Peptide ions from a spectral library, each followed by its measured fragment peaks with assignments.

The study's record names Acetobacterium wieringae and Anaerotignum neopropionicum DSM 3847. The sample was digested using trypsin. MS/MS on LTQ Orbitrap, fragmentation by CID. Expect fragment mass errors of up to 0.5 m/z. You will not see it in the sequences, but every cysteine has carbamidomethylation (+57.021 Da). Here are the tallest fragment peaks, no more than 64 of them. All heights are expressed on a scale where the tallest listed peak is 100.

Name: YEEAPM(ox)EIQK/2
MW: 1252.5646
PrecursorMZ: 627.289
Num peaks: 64
202.13 7
247.17 2
258.19 1
265.09 14 a2+
275.18 4
293.03 31 b2+
330.18 1
381.30 10 y6++
388.28 2
403.78 1
421.68 2
422.29 10 b3+
450.82 3
465.37 2
472.10 3
474.61 1
475.35 2
481.31 2
487.32 1
490.74 1
493.18 24 b4+
494.34 2 b4+ M+1
517.33 4 y4+
520.06 2
527.55 1
536.23 1
537.68 2
540.02 1
545.13 1
591.34 1
594.47 2
595.39 4
605.91 2
608.87 3
609.52 8
610.51 1
614.70 2
615.45 8
618.13 13 precursor-H2O++
618.87 2
669.19 1
697.35 2
737.25 2
761.43 100 y6+
762.35 2 y6+ M+1
768.40 2
806.44 2
817.63 1
832.34 39 y7+
866.31 2
893.51 2
900.61 2
943.50 4 y8-H2O+
961.38 64 y8+
962.58 2 y8+ M+1
979.27 5 b8+
980.34 1 b8+ M+1
1020.52 1
1038.61 1
1089.32 1
1090.31 1
1106.83 2
1107.49 7 b9+
1132.38 1
Confidence: firm, 99%

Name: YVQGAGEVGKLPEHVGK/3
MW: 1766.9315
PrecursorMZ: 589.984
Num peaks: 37
190.00 1
235.08 12 a2+
263.11 7 b2+
391.28 3 b3+
483.03 2 y9++
496.92 20 y15-H2O+++ or y15-NH3+++
502.71 7 y15+++
512.67 1
519.30 1
532.33 2 y10++
535.67 2
539.33 1
551.74 2
557.43 2
571.85 5
578.46 3
580.61 10
581.31 2
625.33 6 y12++
626.00 3
648.49 1
661.15 5 y13++
666.29 6 y6+
667.35 2 y6+ M+1
680.42 1
681.19 1
689.62 58 y14++
734.40 1
735.90 2
744.88 61 y15-NH3++ or y15-H2O++
745.55 15
753.63 100 y15++
779.54 2
783.16 2
802.98 7
803.63 1
808.09 1
Confidence: firm, 99%

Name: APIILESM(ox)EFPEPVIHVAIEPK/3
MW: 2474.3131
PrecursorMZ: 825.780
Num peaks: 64
328.31 15
395.36 12 b4+
434.00 20
552.09 42 y10++
571.43 8
574.35 14
592.64 17
637.31 13 b6+
647.46 9
665.11 47 y12++
694.27 10
695.19 11
697.35 9
709.11 9
722.58 8
735.02 10
738.29 17
738.90 42 y13++
739.54 12
749.45 15
753.40 11
761.86 9
772.28 12
777.38 8
780.08 19
785.10 14
789.61 19
799.43 24
802.57 28
803.96 8
807.51 22
808.30 9
816.48 10
850.95 9
876.80 16 y15++
919.96 44 y16++
920.57 9
984.66 11 y17++
985.90 12
1000.55 28 b9+
1041.30 100 y18++
1042.36 10
1057.41 9
1083.34 10
1085.00 17
1092.45 11
1093.66 23
1097.68 35 y19++
1102.54 45 y10+
1103.40 11 y10+ M+1
1116.79 18 b20++
1121.85 8
1147.35 17 b10+
1148.01 10
1154.11 34 y20++
1154.79 11
1195.89 15
1282.62 20
1329.06 17
1335.69 10
1373.31 10
1389.73 12
1524.85 9
1595.80 8
Confidence: firm, 99%

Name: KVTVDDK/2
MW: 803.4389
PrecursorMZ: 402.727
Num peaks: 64
128.96 21
130.00 5
147.10 8 y1+
162.05 6
175.26 1
183.09 4
185.03 2
190.13 3
199.18 2
209.10 4
210.20 1
211.23 3 b2-NH3+
226.10 9
228.12 3 b2+
244.20 5 y2-H2O+
245.20 6 y2-NH3+
262.19 100 y2+
263.28 6
270.30 2
312.21 3 b3-NH3+
315.89 1
317.38 1
329.22 2 b3+
345.25 1
352.28 1
366.69 2
371.92 3
375.66 4
376.73 2
377.37 3
380.98 1
382.16 6
384.15 1
385.24 11
386.39 2
387.08 2
390.00 1
391.06 1
394.18 84 precursor-H2O++
394.83 9
396.27 6
415.43 3
428.39 2 b4+
444.45 2
471.60 1
476.23 3 y4+
497.67 1
507.30 3
508.25 2
515.24 2
525.32 13 b5-H2O+
526.42 20 b5-NH3+
527.43 1 b5-NH3+ M+1
543.38 92 b5+
544.22 8 b5+ M+1
577.32 46 y5+
578.49 5 y5+ M+1
592.24 6
603.46 2
640.34 2
641.42 2
658.39 11 b6+
676.45 54 y6+
677.56 3 y6+ M+1
Confidence: firm, 99%

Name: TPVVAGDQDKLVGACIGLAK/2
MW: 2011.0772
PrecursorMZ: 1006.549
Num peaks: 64
388.32 8 y4+
468.34 6 b5+
501.51 7
640.32 8 b7+
661.48 10 y6+
732.65 6
742.53 5
756.53 5
773.02 5 y15++
789.42 49 y8+
790.54 15 y8+ M+1
808.45 6 y16++
809.32 7
827.36 7
828.36 5
858.03 31 y17++
858.71 9
865.24 5 b9-H2O+
883.26 15 b9+
884.50 6
888.64 20 y9+
889.59 10 y9+ M+1
907.51 8 y18++
908.12 9
924.31 5
926.51 8
955.97 8 y19++
975.49 8
976.29 6
984.81 100
988.56 9
989.34 11
997.82 23
1069.38 14
1106.57 5 b11-H2O+
1124.60 9 b11+
1125.56 6 b11+ M+1
1129.56 29 y11+
1130.72 11 y11+ M+1
1168.52 8
1179.42 5
1205.77 6 b12-H2O+
1223.51 38 b12+
1224.63 19 b12+ M+1
1244.50 11 y12+
1245.61 5 y12+ M+1
1280.71 7 b13+
1281.67 6 b13+ M+1
1351.66 11 b14+
1352.68 9 b14+ M+1
1355.63 9 y13-NH3+
1372.56 16 y13+
1373.64 11 y13+ M+1
1487.64 7 y14+
1511.57 6 b15+
1544.86 25 y15+
1545.81 10 y15+ M+1
1615.61 18 y16+
1616.78 12 y16+ M+1
1624.61 9 b16+
1714.86 9 y17+
1715.83 7 y17+ M+1
1794.78 5 b18+
1795.74 5 b18+ M+1
Confidence: firm, 99%